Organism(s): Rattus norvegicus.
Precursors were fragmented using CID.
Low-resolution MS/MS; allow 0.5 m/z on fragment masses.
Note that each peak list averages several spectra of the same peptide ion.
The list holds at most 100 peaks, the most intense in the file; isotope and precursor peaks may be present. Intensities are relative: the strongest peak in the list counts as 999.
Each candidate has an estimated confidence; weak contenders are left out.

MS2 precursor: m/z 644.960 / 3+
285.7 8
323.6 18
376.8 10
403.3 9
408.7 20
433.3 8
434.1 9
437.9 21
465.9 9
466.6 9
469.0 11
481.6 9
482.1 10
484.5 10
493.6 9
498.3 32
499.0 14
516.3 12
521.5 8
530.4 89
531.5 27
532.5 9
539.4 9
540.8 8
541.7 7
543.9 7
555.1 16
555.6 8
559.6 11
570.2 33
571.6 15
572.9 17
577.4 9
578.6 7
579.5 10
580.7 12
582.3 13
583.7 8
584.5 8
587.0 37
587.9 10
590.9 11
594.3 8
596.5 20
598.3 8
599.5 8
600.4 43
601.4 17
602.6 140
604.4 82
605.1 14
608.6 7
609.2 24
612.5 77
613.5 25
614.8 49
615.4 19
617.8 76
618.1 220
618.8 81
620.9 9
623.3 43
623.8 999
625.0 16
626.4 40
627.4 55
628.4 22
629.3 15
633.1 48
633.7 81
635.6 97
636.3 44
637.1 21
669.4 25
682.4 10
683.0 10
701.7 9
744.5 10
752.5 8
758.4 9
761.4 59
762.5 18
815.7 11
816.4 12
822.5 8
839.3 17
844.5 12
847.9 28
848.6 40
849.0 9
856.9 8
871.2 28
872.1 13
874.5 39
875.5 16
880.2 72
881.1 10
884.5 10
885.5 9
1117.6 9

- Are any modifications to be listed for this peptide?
  Yes. Present: oxidation on M1 and oxidation on M6.

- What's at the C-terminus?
  Arginine, symbol R.

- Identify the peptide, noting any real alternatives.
  M[+15.9949]REHVM[+15.9949]NEIDNNKDR (firm)

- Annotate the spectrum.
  [(437.9, "y7^2"), (530.4, "b8^2"), (570.2, "b4"), (623.8, "y10-H2O^2"), (633.1, "y10^2"), (635.6, "b10-H2O^2"), (669.4, "b5"), (761.4, "y6"), (762.5, "y6 M+1"), (874.5, "y7"), (875.5, "y7 M+1"), (880.2, "b14^2")]